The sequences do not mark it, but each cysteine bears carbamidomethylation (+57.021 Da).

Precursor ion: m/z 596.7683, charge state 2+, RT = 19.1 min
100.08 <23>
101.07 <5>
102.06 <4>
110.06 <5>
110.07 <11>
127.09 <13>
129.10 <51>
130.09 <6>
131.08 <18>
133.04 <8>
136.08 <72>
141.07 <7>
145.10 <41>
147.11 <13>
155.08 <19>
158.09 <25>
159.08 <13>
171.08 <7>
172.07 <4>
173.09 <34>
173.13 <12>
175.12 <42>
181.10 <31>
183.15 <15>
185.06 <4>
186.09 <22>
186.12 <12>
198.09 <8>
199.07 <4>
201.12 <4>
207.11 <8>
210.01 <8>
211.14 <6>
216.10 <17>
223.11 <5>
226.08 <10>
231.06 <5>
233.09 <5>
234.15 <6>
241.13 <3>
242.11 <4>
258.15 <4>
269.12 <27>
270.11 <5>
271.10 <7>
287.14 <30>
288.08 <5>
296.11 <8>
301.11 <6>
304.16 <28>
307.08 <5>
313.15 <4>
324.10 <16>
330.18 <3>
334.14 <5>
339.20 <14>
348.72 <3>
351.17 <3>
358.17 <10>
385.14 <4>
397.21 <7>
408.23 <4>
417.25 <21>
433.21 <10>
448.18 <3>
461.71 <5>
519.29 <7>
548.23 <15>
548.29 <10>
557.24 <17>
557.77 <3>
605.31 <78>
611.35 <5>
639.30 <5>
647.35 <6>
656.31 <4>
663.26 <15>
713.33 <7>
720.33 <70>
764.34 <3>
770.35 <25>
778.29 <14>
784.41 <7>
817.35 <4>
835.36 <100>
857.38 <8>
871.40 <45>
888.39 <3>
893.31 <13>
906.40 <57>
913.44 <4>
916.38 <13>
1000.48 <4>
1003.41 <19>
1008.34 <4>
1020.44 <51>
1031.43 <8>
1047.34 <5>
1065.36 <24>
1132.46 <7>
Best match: ATNADDGMIER
Chance of being right: 99%
Also possible: none
Modified residues: none
Elemental formula: C46H77N15O20S
Theoretical neutral mass: 1191.5190 Da
Precursor mass error: +2.6 ppm
Matched intensity: 49%
Cleavage: one end was not made by the enzyme
Order not shown by the fragments: A1-T2
Peak assignments: 102.06 (E immonium); 145.10 (a2); 155.08 (b2-H2O); 158.09 (y1-NH3); 173.09 (b2); 175.12 (y1); 186.09 (internal NA); 198.09 (internal TN-H2O); 216.10 (internal TN); 231.06 (internal DD); 269.12 (b3-H2O); 270.11 (b3-NH3); 287.14 (b3); 288.08 (internal DDG); 301.11 (internal NAD); 304.16 (y2); 330.18 (a4); 358.17 (b4); 417.25 (y3); 548.29 (y4); 605.31 (y5); 720.33 (y6); 817.35 (y7-H2O); 835.36 (y7); 888.39 (y8-H2O); 906.40 (y8); 1003.41 (y9-NH3); 1020.44 (y9)

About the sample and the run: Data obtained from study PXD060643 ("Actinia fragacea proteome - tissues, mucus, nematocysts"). Taxonomy: Actinia fragacea. Digested with trypsin. Instrument: Q Exactive HF; fragmentation: HCD.